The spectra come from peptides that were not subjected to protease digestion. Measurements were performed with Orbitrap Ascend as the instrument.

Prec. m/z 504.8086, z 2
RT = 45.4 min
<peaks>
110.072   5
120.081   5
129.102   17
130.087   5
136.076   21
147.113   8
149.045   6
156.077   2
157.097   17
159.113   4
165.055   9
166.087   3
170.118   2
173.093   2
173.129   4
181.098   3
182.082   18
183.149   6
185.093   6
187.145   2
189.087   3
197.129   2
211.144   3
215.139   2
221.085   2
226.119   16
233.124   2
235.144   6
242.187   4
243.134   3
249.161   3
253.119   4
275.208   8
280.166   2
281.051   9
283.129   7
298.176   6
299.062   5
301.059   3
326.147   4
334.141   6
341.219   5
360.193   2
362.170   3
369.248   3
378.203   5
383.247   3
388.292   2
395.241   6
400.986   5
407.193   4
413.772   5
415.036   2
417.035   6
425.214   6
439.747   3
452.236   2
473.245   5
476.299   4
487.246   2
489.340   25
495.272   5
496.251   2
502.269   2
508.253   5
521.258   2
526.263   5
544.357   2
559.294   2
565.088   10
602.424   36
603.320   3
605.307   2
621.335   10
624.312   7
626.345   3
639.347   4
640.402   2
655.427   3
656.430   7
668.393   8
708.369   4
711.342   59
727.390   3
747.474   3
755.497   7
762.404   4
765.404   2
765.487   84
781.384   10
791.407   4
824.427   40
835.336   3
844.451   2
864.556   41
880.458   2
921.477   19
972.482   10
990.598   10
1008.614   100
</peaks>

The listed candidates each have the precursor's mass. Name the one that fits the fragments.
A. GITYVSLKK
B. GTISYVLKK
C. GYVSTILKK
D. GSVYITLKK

Answer: D

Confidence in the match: very high, 99%
Peak identities:
mz,ion
129.102,y1-H2O
130.087,y1-NH3
136.076,imm(Y)
147.113,y1
226.119,b3-H2O
275.208,y2
360.193,int YIT-H2O
378.203,int YIT
383.247,y6++
388.292,y3
407.193,b4
476.299,y8++
489.340,y4
502.269,b5-H2O
602.424,y5
603.320,b6-H2O
747.474,y6-H2O
765.487,y6
864.556,y7
1008.614,p